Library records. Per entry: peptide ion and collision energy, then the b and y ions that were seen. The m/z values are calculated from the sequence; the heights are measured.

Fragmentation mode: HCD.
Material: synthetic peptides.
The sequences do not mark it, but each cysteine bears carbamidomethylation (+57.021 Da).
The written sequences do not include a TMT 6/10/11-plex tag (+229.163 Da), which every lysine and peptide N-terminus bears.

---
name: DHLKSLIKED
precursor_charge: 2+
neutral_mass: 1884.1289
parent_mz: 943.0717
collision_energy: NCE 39
mz_array: [345.197, 482.256, 595.340, 620.345, 733.429, 770.977, 812.032, 876.553, 933.545, 952.598, 1039.630, 1152.714, 1265.798]
intensity_array: [100, 49, 28, 30, 15, 53, 17, 15, 22, 21, 16, 17, 18]
assignment: ["b(1)", "b(2)", "b(3)", "y(3)", "y(4)", "y(9)^2+", "b(8)^2+", "b(9)^2+", "y(6)", "b(4)", "b(5)", "b(6)", "b(7)"]

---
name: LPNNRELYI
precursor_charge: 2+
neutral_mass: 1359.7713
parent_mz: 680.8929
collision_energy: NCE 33
mz_array: [132.102, 295.165, 343.254, 412.751, 477.272, 509.769, 533.814, 554.350, 615.346, 668.393, 921.479, 1018.532]
intensity_array: [2, 15, 92, 14, 17, 5, 17, 5, 40, 4, 3, 100]
assignment: ["y(1)", "y(2)", "b(1)", "b(5)^2+", "b(6)^2+", "y(8)^2+", "b(7)^2+", "b(3)", "b(8)^2+", "b(4)", "y(7)", "y(8)"]

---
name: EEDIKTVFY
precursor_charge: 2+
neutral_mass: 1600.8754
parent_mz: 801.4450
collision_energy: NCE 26
mz_array: [329.150, 359.213, 488.255, 537.316, 587.840, 603.282, 637.374, 710.908, 716.366, 886.524, 999.608, 1114.635, 1243.677, 1273.740]
intensity_array: [4, 9, 6, 15, 26, 39, 100, 99, 6, 8, 36, 8, 8, 3]
assignment: ["y(2)", "b(1)", "b(2)", "b(5)^2+", "b(6)^2+", "b(3)", "b(7)^2+", "b(8)^2+", "b(4)", "y(5)", "y(6)", "y(7)", "y(8)", "b(7)"]

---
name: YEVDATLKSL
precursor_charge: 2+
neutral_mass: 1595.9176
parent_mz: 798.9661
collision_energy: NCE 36
mz_array: [393.234, 522.276, 576.392, 621.345, 689.476, 689.903, 733.419, 736.371, 807.409, 861.561, 908.456, 976.588, 1021.540, 1075.656, 1204.699]
intensity_array: [43, 77, 41, 31, 19, 71, 32, 100, 29, 64, 30, 22, 16, 18, 19]
assignment: ["b(1)", "b(2)", "y(3)", "b(3)", "y(4)", "b(8)^2+", "b(9)^2+", "b(4)", "b(5)", "y(6)", "b(6)", "y(7)", "b(7)", "y(8)", "y(9)"]

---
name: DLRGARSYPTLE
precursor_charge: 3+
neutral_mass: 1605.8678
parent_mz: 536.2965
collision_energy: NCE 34
mz_array: [148.060, 261.145, 307.695, 345.197, 449.775, 458.281, 459.245, 493.291, 574.822, 623.349, 631.846, 673.873, 993.500]
intensity_array: [16, 10, 6, 100, 2, 1, 4, 12, 2, 3, 55, 4, 2]
assignment: ["y(1)", "y(2)", "b(3)^2+", "b(1)", "b(6)^2+", "b(2)", "y(4)", "b(7)^2+", "b(8)^2+", "b(9)^2+", "y(11)^2+", "b(10)^2+", "y(9)"]

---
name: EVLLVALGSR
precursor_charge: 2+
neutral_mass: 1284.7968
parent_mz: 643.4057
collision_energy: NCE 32
mz_array: [175.119, 262.151, 319.172, 359.213, 432.257, 458.281, 503.294, 571.365, 602.362, 684.449, 715.446, 783.518, 828.530, 854.555, 927.599, 967.639, 1024.660, 1111.692]
intensity_array: [68, 4, 16, 88, 16, 65, 29, 67, 37, 88, 51, 81, 73, 100, 92, 36, 23, 17]
assignment: ["y(1)", "y(2)", "y(3)", "b(1)", "y(4)", "b(2)", "y(5)", "b(3)", "y(6)", "b(4)", "y(7)", "b(5)", "y(8)", "b(6)", "y(9)", "b(7)", "b(8)", "b(9)"]